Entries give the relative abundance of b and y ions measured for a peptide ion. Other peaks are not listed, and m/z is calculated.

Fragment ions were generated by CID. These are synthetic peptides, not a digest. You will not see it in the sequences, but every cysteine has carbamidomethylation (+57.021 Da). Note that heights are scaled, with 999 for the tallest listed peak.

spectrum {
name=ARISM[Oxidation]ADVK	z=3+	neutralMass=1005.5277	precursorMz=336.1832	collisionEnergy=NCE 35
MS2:
147.113(41) "y_1";
214.634(61) "b_4++";
216.626(61) "y_4++";
228.146(245) "b_2";
246.181(918) "y_2";
288.152(469) "b_5++";
290.144(224) "y_5++";
323.671(326) "b_6++";
341.230(82) "b_3";
361.208(285) "y_3";
381.184(938) "b_7++";
390.202(122) "y_7++";
428.262(163) "b_4";
430.718(122) "b_8++";
432.245(999) "y_4";
468.253(102) "y_8++";
575.297(122) "b_5";
579.281(82) "y_5"
}

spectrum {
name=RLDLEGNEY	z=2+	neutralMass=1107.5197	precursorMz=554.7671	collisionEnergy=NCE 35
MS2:
182.081(340) "y_1";
270.192(30) "b_2";
311.124(70) "y_2";
385.219(50) "b_3";
399.709(30) "b_7++";
425.167(40) "y_3";
464.230(619) "b_8++";
482.188(130) "y_4";
498.303(160) "b_4";
611.231(70) "y_5";
627.346(380) "b_5";
684.367(70) "b_6";
724.315(40) "y_6";
798.410(240) "b_7";
839.342(20) "y_7";
927.453(999) "b_8"
}

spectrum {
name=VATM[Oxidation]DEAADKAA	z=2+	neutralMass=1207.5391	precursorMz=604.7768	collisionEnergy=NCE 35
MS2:
272.160(20) "b_3";
289.187(70) "y_3";
404.214(140) "y_4";
475.251(210) "y_5";
519.724(539) "y_10++";
524.734(220) "b_10++";
534.223(60) "b_5";
546.288(539) "y_6";
555.243(130) "y_11++";
560.253(999) "b_11++";
663.265(50) "b_6";
675.331(70) "y_7";
734.303(120) "b_7";
790.358(100) "y_8";
805.340(160) "b_8";
920.367(220) "b_9";
937.393(70) "y_9";
1038.441(110) "y_10";
1048.462(120) "b_10";
1119.499(10) "b_11"
}

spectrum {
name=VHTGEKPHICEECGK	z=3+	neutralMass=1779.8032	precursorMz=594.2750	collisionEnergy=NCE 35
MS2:
237.135(213) "b_2";
338.182(22) "b_3";
364.165(34) "y_3";
448.186(22) "y_7++";
493.208(11) "y_4";
524.246(11) "b_5";
565.242(34) "y_9++";
622.250(11) "y_5";
629.289(67) "y_10++";
693.811(11) "y_11++";
709.330(22) "b_12++";
722.321(236) "y_12++";
772.845(999) "y_13++";
782.281(45) "y_6";
817.856(22) "b_14++";
895.365(22) "y_7";
1129.476(34) "y_9"
}